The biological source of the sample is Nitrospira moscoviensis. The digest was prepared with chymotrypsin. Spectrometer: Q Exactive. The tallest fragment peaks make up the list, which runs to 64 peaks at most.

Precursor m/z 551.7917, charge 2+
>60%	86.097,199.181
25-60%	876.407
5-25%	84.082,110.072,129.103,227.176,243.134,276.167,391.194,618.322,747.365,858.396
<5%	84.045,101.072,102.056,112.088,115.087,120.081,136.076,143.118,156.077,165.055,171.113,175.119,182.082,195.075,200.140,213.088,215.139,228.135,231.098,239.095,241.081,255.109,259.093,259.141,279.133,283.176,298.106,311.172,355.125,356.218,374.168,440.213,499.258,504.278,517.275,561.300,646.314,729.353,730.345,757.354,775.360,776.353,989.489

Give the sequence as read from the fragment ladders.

Precursor m/z = 551.7917, charge = 2+, neutral mass = 1101.569 Da.

The y ions, taken from the C-terminus, build up from water plus a proton (19.018):
y2 276.167: +257.149 = a gap that fits E + K, or R + T (order open)
y3 391.194: +115.027 = D
y4 504.278: +113.084 = L/I
y5 561.300: +57.022 = G
y6 618.322: +57.022 = G
y7 747.365: +129.043 = E
y8 876.407: +129.042 = E
y9 989.489: +113.082 = L/I
From the last y ion to the whole peptide (MH+): 113.09 = L/I

b ladder (N-terminus first), start = proton (1.007):
b2 227.176: +226.169 = tentatively L/I + L/I
b3 356.218: +129.042 = E

These steps get as far as LLEEGGLD<gap 257.149>, leaving the gaps open. Leu and Ile weigh the same, so both are written L.

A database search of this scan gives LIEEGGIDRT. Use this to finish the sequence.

The gap of 257.149 is RT, calculated 257.149.
Total: 1101.567 Da calculated, 1101.569 Da from the precursor.

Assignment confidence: firm
Marked peaks: y2 276.167, y3 391.194, y4 504.278, y5 561.300, y6 618.322, y7 747.365, y8 876.407, y9 989.489, b2 227.176, b3 356.218, y1-H2O 102.056, y2-NH3 259.141, y3-NH3 374.168, y7-H2O 729.353, y8-H2O 858.396, a2 199.181, int GI-CO 143.118, int GI 171.113, int IE-CO 215.139, int GGI 228.135, int EE-CO 231.098, int EE-H2O 241.081, int IE 243.134, int EE 259.093, imm. E-H2O 84.045, imm. L/I 86.097, imm. R-NH3 112.088